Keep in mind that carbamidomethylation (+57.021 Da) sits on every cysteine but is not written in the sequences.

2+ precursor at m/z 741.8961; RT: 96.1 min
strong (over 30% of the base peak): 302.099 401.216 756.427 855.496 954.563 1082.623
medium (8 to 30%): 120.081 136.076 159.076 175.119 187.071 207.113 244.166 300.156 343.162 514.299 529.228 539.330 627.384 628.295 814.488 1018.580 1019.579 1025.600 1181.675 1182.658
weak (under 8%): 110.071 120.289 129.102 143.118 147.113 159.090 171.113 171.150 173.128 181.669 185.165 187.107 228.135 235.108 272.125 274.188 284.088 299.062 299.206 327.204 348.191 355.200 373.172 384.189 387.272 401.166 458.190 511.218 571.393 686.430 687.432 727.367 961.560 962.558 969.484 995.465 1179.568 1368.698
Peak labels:
| m/z | ion |
|---|---|
| 143.118 | int AV-CO |
| 159.076 | a2 |
| 171.113 | int AV |
| 175.119 | y1 |
| 187.071 | b2 |
| 228.135 | int VGA |
| 272.125 | int DVG |
| 284.088 | b3-H2O |
| 302.099 | b3 |
| 327.204 | int VGAV |
| 343.162 | int ADVG |
| 373.172 | a4 |
| 384.189 | y3-NH3 |
| 401.166 | b4 |
| 401.216 | y3 |
| 458.190 | b5 |
| 511.218 | b6-H2O |
| 514.299 | y4 |
| 529.228 | b6 |
| 627.384 | y5 |
| 628.295 | b7 |
| 727.367 | b8 |
| 756.427 | y6 |
| 855.496 | y7 |
| 954.563 | y8 |
| 969.484 | b10 |
| 1025.600 | y9 |
| 1082.623 | y10 |
Candidates: {"DADVGAVVELLPER": 0.99}
Elemental formula: C64H107N17O23 | Backbone bonds with an ion: 11 of 13 | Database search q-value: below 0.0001 | Measured neutral mass: 1481.778 Da | Order not shown by the fragments: D1-A2, P12-E13

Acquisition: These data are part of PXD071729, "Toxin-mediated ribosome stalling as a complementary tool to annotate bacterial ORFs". Sample source (organism): Mycobacterium tuberculosis H37Rv. Proteolytic enzyme: trypsin. Instrument of acquisition: Orbitrap Eclipse.